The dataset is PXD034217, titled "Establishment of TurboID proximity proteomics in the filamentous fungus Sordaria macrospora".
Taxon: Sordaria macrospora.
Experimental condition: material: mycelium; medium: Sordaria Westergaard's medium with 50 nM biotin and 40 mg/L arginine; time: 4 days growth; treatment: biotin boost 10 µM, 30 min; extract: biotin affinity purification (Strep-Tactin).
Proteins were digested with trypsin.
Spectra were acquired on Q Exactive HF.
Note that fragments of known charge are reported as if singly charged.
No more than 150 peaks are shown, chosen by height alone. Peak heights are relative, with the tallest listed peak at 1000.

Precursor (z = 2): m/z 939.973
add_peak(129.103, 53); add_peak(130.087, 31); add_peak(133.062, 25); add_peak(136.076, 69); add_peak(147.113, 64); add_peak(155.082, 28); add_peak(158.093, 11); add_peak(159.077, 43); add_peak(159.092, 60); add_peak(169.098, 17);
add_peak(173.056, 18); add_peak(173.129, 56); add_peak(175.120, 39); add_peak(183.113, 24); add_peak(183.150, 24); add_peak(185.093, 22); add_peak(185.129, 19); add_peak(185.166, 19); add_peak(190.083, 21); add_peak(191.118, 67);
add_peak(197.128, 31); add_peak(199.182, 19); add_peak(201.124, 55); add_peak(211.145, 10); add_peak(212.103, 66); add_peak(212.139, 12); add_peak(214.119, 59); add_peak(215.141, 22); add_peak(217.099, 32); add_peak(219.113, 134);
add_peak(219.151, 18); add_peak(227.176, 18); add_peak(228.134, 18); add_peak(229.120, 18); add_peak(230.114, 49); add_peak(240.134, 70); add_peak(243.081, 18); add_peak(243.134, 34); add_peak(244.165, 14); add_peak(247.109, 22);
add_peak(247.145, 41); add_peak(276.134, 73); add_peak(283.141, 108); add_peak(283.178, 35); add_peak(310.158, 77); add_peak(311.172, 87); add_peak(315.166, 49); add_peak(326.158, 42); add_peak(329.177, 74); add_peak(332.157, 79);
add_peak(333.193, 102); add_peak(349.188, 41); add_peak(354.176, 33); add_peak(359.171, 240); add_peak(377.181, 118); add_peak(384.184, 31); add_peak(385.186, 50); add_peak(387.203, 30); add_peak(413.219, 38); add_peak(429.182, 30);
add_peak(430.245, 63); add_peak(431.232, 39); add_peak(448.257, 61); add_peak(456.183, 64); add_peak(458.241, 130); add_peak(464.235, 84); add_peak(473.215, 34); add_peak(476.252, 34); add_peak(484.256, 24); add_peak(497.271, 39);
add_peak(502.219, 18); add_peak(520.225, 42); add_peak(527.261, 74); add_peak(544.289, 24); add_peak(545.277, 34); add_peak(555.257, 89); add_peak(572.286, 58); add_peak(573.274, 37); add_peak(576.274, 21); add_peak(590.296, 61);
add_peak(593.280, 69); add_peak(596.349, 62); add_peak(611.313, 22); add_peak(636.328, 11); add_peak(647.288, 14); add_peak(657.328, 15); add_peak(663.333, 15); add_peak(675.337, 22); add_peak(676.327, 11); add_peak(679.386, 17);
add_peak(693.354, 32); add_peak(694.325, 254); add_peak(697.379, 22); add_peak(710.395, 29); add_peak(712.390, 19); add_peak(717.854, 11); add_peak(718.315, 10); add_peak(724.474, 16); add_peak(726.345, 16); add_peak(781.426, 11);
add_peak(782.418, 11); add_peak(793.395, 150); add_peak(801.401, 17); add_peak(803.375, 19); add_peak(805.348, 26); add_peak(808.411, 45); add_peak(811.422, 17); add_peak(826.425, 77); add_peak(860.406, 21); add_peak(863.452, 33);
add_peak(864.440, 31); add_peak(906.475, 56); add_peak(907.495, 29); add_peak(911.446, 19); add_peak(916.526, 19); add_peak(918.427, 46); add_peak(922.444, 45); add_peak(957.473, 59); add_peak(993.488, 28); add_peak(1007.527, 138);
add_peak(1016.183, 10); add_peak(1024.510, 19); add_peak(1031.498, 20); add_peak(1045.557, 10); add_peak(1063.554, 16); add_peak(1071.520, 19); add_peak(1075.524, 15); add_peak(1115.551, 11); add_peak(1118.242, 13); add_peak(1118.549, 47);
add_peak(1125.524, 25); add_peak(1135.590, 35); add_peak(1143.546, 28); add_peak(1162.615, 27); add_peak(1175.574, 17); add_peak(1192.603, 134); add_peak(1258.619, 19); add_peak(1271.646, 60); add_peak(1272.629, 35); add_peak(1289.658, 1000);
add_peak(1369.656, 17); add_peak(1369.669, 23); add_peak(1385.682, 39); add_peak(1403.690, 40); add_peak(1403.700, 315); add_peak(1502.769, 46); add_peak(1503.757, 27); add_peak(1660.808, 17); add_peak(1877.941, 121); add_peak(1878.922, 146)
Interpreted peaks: 147.113 (y1), 333.193 (y2), 464.235 (y3), 593.280 (y4), 694.325 (y5), 793.395 (y6), 906.475 (y7), 1007.527 (y8), 1135.590 (y9), 1192.603 (y10), 1289.658 (y11), 1403.700 (y12), 1502.769 (y13), 219.113 (b2), 276.134 (b3), 377.181 (b4), 476.252 (b5), 590.296 (b6), 129.103 (y1-H2O), 130.087 (y1-NH3), 1118.549 (y9-NH3), 1175.574 (y10-NH3), 1271.646 (y11-H2O), 1272.629 (y11-NH3), 636.328 (y11-H2O 2+), 1385.682 (y12-H2O), 693.354 (y12-H2O 2+), 359.171 (b4-H2O), 458.241 (b5-H2O), 572.286 (b6-H2O), 573.274 (b6-NH3), 191.118 (a2), 349.188 (a4), 448.257 (a5), 155.082 (int(PG)), 159.077 (int(GT)), 173.129 (int(TV-CO)), 183.113 (int(TV-H2O)), 197.128 (int(TL-H2O)), 201.124 (int(TV)), 212.103 (int(NP)), 214.119 (int(VN)), 215.141 (int(TL)), 230.114 (int(QT)), 283.141 (int(PGQ)), 311.172 (int(VNP)), 315.166 (int(TVN)), 497.271 (int(PGQTL)), 159.092 (immonium W)
Ranking: {"FAGTVNPGQTLVTEMWK": 0.99}
Intensity explained: 59%
Backbone bonds with an ion: 15 of 16
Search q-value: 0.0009
Neutral mass: 1877.931 Da
Order not shown by the fragments: F1-A2